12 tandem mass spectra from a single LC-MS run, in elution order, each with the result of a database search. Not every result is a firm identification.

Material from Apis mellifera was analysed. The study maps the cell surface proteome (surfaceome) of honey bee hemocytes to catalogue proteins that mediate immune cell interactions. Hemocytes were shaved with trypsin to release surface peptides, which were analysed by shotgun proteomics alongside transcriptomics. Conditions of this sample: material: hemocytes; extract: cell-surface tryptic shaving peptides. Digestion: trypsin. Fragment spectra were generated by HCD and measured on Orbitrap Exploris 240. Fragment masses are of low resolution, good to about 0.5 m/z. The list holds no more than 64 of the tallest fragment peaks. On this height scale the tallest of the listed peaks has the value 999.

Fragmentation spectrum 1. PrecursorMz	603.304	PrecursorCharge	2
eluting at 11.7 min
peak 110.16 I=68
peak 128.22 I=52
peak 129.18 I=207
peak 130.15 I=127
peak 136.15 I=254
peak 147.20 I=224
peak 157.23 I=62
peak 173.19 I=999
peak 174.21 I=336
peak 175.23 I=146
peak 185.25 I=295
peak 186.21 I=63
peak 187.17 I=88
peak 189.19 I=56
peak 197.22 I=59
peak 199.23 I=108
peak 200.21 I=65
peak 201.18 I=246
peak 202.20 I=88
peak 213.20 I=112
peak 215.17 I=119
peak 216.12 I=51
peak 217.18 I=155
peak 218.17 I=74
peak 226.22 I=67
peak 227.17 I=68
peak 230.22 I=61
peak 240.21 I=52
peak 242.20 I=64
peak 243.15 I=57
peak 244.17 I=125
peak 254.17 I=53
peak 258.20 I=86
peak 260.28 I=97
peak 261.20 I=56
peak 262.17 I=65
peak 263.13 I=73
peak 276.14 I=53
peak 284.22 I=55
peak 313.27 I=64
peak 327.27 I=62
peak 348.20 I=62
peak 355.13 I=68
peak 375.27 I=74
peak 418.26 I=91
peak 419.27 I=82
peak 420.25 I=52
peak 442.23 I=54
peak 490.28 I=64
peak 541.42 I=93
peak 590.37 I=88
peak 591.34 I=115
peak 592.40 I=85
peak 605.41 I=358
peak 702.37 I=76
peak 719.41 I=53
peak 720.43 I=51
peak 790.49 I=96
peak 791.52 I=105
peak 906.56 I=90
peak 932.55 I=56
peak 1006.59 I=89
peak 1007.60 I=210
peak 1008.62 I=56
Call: EASKSDSVSPAK
Assignment confidence: 45%
Measured neutral mass: 1204.593 Da
Assigned peaks: y1 +K 147.20; y8 790.49; b2 +EA 201.18; y1-H2O 129.18; a2 173.19; a3 260.28; a6 590.37

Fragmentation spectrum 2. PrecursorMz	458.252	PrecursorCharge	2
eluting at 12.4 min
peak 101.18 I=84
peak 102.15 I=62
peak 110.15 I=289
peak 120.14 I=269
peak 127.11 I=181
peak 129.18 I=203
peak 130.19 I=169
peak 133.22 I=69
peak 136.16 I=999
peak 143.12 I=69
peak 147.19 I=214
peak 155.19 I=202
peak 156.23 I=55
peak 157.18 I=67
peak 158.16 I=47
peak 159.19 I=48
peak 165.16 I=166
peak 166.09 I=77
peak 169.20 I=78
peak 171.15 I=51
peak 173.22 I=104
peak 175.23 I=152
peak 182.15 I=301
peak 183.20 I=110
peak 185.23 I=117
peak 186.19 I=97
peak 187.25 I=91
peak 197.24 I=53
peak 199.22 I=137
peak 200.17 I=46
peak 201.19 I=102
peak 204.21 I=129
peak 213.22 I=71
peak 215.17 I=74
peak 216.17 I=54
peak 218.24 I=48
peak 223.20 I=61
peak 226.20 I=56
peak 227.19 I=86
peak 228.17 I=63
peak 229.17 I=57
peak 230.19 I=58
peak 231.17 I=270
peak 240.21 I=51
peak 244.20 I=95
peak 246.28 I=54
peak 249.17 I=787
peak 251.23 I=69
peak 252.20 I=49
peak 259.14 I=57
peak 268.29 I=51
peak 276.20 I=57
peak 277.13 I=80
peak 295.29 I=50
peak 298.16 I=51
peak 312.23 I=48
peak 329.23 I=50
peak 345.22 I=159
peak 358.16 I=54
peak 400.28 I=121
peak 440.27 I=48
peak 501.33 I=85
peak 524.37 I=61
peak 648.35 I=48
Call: GPLM[+15.9949]TPVGK
Assignment confidence: 90%
Formula: C40H70N10O12S | Backbone bonds with an ion: 6 of 8 | Measured neutral mass: 914.489 Da
Assigned peaks: y1 +K 147.19; y2 +G 204.21; y4 +PV 400.28; y5 +T 501.33; y6 +M[+15.9949] 648.35; b2 +GP 155.19; b3 +L 268.29; y1-H2O 129.18; a2 127.11; a3 240.21

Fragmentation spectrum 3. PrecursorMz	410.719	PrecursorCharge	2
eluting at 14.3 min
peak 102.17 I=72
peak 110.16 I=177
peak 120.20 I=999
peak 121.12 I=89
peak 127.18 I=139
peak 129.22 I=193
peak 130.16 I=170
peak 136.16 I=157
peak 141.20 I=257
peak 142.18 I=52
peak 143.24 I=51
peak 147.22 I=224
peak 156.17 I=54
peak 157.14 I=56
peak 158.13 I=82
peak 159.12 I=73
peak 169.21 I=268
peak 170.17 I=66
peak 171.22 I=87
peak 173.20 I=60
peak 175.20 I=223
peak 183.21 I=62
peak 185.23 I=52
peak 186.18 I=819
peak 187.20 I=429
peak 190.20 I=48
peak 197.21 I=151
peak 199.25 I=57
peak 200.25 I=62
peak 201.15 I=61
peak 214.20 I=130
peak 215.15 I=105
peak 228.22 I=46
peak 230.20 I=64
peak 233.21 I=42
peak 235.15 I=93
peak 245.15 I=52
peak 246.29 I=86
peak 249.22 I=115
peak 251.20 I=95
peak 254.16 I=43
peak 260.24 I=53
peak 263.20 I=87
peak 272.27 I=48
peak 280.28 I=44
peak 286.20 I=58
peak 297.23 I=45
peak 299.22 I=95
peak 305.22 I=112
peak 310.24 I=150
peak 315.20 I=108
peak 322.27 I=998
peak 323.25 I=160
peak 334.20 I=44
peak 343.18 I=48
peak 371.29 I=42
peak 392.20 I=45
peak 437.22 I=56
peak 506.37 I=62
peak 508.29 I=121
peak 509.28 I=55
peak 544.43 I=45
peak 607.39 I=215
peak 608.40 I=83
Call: NVVADFR
Assignment confidence: 85%
Formula: C36H57N11O11 | Backbone bonds with an ion: 5 of 6 | Measured neutral mass: 819.423 Da
Assigned peaks: y1 +R 175.20; y2 +F 322.27; y3 +D 437.22; y4 +A 508.29; y5 +V 607.39; b2 +NV 214.20; y1-H2O 157.14; y1-NH3 158.13; y2-NH3 305.22; b2-NH3 197.21; a2 186.18; immonium F 120.20; y4 M+1 509.28; y5 M+1 608.40

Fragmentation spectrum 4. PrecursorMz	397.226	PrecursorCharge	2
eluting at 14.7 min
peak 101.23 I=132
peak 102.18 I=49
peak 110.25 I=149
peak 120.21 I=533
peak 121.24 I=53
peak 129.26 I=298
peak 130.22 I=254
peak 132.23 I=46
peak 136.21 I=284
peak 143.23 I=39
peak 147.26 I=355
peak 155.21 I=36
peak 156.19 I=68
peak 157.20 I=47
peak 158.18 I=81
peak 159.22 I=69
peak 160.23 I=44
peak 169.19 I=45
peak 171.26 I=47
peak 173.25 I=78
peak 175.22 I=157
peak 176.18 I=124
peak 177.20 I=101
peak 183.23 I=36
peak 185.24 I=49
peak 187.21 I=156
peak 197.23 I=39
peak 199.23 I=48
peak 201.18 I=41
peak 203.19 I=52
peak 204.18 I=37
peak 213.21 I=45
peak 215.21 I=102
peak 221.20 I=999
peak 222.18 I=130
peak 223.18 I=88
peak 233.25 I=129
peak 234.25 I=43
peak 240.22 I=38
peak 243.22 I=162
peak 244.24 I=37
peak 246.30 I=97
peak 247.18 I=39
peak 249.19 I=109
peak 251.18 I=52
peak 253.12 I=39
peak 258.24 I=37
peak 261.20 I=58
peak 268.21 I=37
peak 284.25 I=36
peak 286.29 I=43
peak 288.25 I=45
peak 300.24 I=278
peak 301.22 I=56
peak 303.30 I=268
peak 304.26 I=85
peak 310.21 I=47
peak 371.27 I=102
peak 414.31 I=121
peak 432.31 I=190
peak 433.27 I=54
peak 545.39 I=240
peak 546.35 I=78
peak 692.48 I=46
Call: TFIEGVK
Assignment confidence: 95%
Formula: C37H60N8O11 | Backbone bonds with an ion: 6 of 6 | Measured neutral mass: 792.437 Da
Assigned peaks: y1 +K 147.26; y2 +V 246.30; y3 +G 303.30; y4 +E 432.31; y5 +I 545.39; y6 +F 692.48; b2 +TF 249.19; y1-H2O 129.26; y3-NH3 286.29; y4-H2O 414.31; a2 221.20; immonium F 120.21; y4 M+1 433.27; y5 M+1 546.35

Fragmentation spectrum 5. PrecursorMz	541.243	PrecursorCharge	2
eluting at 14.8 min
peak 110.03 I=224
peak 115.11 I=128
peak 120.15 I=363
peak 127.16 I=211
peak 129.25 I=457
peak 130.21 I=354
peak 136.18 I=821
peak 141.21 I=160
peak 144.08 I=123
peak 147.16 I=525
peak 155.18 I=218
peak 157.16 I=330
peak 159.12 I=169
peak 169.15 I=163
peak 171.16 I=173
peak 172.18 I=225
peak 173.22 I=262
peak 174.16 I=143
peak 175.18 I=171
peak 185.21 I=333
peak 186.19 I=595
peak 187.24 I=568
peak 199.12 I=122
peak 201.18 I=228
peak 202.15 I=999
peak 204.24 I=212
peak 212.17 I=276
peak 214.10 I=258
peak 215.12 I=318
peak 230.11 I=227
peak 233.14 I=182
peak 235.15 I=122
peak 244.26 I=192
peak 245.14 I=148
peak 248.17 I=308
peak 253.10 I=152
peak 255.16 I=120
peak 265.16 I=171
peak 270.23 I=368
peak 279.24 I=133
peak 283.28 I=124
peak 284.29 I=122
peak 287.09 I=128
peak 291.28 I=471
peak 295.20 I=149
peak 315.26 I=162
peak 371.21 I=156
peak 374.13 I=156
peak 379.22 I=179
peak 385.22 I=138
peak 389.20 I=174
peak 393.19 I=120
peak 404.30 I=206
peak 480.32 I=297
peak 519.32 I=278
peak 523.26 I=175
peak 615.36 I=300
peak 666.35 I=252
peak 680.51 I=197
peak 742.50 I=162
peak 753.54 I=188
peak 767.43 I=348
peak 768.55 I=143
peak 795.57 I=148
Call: NGDEFDLSGK
Assignment confidence: 99%
Formula: C45H68N12O19 | Backbone bonds with an ion: 8 of 9 | Measured neutral mass: 1080.471 Da
Assigned peaks: y1 +K 147.16; y2 +G 204.24; y3 +S 291.28; y4 +L 404.30; y5 +D 519.32; y6 +F 666.35; y7 +E 795.57; b2 +NG 172.18; b3 +D 287.09; y2-H2O 186.19; b2-NH3 155.18; a2 144.08; immonium F 120.15

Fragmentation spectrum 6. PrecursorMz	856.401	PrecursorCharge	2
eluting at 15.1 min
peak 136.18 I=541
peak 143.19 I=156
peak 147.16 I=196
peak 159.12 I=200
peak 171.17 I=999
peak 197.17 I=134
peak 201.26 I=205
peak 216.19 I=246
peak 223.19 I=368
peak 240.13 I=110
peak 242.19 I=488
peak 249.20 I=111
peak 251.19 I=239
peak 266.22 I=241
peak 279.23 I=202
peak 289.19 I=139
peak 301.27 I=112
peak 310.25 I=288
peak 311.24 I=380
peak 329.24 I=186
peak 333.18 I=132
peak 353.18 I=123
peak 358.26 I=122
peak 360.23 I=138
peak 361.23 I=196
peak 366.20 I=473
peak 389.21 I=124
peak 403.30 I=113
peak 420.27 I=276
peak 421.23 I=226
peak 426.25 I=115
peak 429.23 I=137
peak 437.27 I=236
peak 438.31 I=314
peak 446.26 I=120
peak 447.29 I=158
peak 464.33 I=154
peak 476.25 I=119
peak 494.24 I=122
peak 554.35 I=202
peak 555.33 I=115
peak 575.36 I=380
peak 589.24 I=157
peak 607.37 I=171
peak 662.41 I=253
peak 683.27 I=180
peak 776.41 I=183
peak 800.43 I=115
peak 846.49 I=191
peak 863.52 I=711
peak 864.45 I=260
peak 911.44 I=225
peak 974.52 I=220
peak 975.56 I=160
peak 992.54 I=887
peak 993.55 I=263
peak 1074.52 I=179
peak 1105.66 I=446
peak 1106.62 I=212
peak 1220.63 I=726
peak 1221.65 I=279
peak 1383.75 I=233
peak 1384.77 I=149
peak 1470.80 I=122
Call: no reliable match
Measured neutral mass: 1710.787 Da

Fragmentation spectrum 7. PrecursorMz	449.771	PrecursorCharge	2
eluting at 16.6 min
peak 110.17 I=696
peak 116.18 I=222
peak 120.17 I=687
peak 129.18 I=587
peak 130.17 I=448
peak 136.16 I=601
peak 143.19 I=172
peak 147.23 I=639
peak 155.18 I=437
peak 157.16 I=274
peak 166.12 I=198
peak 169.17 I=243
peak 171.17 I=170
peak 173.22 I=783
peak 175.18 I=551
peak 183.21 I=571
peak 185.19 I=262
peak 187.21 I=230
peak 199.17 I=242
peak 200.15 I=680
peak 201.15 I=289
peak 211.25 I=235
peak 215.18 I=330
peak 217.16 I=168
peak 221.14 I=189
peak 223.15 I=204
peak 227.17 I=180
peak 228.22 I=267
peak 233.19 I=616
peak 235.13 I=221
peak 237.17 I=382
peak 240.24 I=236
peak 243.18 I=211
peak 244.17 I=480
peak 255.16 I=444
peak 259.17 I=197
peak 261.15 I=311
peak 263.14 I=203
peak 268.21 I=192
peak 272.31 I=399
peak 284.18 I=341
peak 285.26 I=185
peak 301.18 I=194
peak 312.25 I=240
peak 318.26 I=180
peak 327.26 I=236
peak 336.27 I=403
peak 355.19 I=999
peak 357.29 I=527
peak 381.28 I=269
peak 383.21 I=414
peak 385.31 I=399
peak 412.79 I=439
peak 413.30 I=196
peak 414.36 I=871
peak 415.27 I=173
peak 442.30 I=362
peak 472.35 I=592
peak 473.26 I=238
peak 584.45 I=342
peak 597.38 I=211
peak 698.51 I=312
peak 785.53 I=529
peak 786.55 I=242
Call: LSNGLGPIK
Assignment confidence: 90%
Formula: C40H71N11O12 | Backbone bonds with an ion: 6 of 8 | Measured neutral mass: 897.527 Da
Assigned peaks: y1 +K 147.23; y3 +PI 357.29; y4 +G 414.36; y6 +GL 584.45; y7 +N 698.51; y8 +S 785.53; y1-H2O 129.18; y2-NH3 243.18; b2-H2O 183.21; a2 173.22; y4 M+1 415.27; y8 M+1 786.55

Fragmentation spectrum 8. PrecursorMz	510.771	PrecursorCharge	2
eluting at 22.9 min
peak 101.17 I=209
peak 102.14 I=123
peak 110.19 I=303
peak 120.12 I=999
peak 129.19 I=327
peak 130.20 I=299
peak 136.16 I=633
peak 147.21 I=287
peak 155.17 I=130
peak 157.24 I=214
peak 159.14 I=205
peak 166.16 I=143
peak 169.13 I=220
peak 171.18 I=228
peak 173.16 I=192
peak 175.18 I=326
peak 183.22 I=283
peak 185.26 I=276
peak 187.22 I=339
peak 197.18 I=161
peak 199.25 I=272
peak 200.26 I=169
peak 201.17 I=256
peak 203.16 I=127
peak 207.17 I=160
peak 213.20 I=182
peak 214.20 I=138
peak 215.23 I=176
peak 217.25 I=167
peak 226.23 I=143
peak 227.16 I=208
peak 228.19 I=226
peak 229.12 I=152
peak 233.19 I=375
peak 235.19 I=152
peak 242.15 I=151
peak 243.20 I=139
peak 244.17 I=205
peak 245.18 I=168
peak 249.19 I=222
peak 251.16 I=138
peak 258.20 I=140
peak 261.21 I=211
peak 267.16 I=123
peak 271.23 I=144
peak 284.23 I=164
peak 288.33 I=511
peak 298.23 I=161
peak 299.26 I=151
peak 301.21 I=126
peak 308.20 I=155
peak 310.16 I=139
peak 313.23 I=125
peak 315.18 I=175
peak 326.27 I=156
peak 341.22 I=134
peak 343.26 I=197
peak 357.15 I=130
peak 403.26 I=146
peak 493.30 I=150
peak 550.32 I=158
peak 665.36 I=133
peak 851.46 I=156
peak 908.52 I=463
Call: unknown
Measured neutral mass: 1019.527 Da

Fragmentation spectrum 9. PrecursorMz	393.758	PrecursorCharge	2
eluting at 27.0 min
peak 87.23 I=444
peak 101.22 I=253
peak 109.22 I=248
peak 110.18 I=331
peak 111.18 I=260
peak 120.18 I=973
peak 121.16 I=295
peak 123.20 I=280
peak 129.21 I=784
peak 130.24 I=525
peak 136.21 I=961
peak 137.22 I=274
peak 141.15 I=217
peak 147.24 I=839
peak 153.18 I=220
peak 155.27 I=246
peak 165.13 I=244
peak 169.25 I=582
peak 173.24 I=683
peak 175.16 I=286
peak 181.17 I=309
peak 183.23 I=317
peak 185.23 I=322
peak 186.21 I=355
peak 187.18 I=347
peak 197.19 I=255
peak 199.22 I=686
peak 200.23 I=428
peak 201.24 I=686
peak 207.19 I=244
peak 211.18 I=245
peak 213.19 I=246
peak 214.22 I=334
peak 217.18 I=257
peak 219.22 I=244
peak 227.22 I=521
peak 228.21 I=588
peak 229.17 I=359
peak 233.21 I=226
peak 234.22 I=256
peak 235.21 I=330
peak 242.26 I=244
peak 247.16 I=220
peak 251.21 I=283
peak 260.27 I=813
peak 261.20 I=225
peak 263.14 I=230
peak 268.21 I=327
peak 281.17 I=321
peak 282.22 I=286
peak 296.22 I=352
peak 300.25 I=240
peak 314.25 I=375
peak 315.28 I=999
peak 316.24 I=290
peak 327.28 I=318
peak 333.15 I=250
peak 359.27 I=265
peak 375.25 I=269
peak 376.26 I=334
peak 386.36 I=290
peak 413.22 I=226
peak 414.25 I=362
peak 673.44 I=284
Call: ISINVIK
Assignment confidence: 45%
Next best: ISLNVLK - 40%
Mass alone cannot separate the I and L versions.
Measured neutral mass: 785.501 Da
Assigned peaks under the best match: y1 +K 147.24; y2 +I 260.27; y3 +V 359.27; y6 +SIN 673.44; b2 +IS 201.24; b3 +I 314.25; y1-H2O 129.21; y2-H2O 242.26; b2-H2O 183.23; b3-H2O 296.22; a2 173.24

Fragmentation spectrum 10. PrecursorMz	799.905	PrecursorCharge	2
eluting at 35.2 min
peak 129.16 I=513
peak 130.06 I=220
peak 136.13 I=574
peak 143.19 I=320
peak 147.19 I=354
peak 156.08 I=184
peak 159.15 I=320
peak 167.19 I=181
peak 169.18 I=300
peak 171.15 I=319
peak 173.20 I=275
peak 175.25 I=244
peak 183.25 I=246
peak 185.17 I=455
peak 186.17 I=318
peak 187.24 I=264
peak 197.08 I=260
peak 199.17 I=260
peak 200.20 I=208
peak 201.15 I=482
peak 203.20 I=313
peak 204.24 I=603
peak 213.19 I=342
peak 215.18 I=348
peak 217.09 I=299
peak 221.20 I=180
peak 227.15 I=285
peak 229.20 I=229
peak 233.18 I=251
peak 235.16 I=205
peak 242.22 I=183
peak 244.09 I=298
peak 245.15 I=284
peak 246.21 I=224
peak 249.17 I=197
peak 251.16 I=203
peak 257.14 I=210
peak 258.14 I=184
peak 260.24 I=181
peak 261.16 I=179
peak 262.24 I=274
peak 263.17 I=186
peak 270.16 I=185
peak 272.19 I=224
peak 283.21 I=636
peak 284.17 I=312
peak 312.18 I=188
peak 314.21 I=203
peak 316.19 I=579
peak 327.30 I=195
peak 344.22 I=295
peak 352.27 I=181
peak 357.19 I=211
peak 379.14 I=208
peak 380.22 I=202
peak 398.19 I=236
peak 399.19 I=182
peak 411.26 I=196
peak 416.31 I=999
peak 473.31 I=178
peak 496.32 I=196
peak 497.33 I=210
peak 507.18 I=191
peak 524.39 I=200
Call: GLMPGQQLVQMPDGK
Assignment confidence: 30%
Measured neutral mass: 1597.795 Da
Assigned peaks: y1 +K 147.19; y2 +G 204.24; y4 +PD 416.31; b2 +GL 171.15; y1-H2O 129.16; a2 143.19

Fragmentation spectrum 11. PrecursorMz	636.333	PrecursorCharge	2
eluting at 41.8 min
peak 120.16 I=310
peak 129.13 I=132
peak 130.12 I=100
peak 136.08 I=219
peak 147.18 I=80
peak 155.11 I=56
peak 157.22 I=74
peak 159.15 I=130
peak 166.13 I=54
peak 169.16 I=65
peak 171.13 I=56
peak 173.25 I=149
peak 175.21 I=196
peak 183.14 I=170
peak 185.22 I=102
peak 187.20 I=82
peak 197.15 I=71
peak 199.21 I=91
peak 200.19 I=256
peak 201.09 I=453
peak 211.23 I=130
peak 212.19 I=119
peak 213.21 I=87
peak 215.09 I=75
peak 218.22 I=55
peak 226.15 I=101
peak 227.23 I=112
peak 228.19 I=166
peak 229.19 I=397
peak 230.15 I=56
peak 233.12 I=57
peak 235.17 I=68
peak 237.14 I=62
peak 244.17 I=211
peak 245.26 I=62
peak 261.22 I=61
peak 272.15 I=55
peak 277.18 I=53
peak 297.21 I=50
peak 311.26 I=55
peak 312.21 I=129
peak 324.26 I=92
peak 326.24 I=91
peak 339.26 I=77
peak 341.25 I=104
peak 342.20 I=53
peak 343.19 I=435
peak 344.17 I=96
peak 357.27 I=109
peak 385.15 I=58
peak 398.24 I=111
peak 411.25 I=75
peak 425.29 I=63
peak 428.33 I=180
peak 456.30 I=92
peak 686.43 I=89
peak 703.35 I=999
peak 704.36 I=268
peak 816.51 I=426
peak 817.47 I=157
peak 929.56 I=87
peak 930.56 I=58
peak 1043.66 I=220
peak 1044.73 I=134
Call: VENILPNWMR
Assignment confidence: 85%
Formula: C57H90N16O15S | Backbone bonds with an ion: 5 of 9 | Measured neutral mass: 1270.651 Da
Assigned peaks: y1 +R 175.21; y5 703.35; y6 +L 816.51; y7 +I 929.56; y8 +N 1043.66; b2 +VE 229.19; b3 +N 343.19; b4 +I 456.30; y1-H2O 157.22; y5-NH3 686.43; b2-H2O 211.23; b3-NH3 326.24; a2 201.09; a4 428.33; immonium W 159.15; y5 M+1 704.36; y6 M+1 817.47; y7 M+1 930.56; y8 M+1 1044.73

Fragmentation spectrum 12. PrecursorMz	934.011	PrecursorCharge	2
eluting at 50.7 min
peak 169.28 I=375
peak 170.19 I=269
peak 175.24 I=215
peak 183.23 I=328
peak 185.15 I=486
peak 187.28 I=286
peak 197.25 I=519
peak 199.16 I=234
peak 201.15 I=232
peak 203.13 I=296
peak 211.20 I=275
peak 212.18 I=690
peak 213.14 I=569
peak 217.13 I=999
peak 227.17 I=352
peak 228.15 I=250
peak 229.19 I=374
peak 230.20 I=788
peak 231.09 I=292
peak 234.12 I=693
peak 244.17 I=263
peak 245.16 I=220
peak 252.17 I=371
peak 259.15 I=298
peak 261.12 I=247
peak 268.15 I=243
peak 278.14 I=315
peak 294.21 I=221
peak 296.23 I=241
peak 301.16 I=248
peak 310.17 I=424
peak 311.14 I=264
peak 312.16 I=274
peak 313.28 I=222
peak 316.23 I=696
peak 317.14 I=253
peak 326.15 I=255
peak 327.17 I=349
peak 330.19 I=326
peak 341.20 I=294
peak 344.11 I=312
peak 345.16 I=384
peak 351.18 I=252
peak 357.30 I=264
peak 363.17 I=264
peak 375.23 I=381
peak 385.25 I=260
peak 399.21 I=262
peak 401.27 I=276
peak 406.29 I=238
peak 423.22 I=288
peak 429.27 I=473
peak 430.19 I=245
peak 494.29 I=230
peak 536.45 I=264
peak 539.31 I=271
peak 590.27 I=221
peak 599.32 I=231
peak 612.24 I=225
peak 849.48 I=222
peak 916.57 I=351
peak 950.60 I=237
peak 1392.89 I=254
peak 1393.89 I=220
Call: unidentified
Measured neutral mass: 1866.007 Da